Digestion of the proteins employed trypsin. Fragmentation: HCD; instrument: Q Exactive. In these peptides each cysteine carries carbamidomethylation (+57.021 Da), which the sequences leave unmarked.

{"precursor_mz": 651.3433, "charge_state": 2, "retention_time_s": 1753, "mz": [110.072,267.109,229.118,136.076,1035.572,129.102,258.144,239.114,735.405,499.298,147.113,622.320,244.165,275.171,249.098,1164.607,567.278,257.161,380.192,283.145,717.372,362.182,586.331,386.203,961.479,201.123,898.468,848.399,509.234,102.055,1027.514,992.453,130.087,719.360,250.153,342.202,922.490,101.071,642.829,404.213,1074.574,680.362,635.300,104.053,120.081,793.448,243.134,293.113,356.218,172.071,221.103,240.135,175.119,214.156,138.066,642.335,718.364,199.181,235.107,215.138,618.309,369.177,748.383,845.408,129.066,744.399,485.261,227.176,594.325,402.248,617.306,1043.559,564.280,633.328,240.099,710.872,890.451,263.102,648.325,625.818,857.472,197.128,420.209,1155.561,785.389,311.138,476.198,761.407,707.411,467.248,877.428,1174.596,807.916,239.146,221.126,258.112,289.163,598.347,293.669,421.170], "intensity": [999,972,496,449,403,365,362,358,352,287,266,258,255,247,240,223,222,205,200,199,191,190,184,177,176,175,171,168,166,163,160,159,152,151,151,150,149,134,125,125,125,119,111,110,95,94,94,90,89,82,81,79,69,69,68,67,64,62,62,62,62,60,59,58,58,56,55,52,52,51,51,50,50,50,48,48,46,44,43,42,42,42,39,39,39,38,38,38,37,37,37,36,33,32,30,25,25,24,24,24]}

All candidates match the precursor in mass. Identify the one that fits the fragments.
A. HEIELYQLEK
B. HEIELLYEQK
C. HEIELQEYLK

B, namely HEIELLYEQK.

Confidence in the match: secure, 99%
Peak annotations: immonium H at 110.07 | b2 at 267.11 | immonium Y at 136.08 | y8 at 1035.57 | y1-H2O at 129.10 | y2-NH3 at 258.14 | a2 at 239.11 | b6 at 735.41 | y1 at 147.11 | b5 at 622.32 | y2 at 275.17 | b2-H2O at 249.10 | y9 at 1164.61 | y4 at 567.28 | y2-H2O at 257.16 | b3 at 380.19 | b3-H2O at 362.18 | y3-H2O at 386.20 | b7 at 898.47 | b4 at 509.23 | immonium E at 102.06 | b8 at 1027.51 | y1-NH3 at 130.09 | y7 at 922.49 | immonium Q at 101.07 | parent-NH3^2 at 642.83 | y3 at 404.21 | y5 at 680.36 | y6 at 793.45 | internal-EI at 243.13 | internal-YE at 293.11 | internal-IEL at 356.22 | parent-H2O^2 at 642.34 | internal-LL-CO at 199.18 | internal-EI-CO at 215.14 | internal-EIEL at 485.26 | internal-LL at 227.18 | a5 at 594.33 | b9 at 1155.56 | a6 at 707.41 | internal-YEQ at 421.17
Looks chimeric with: VEILETGTTDPK [z=2] - b2 at 229.12 | y2 at 244.17 | b3 at 342.20 | y6 at 618.31 | y7 at 719.36 | y8 at 848.40 | y9 at 961.48 | y10 at 1074.57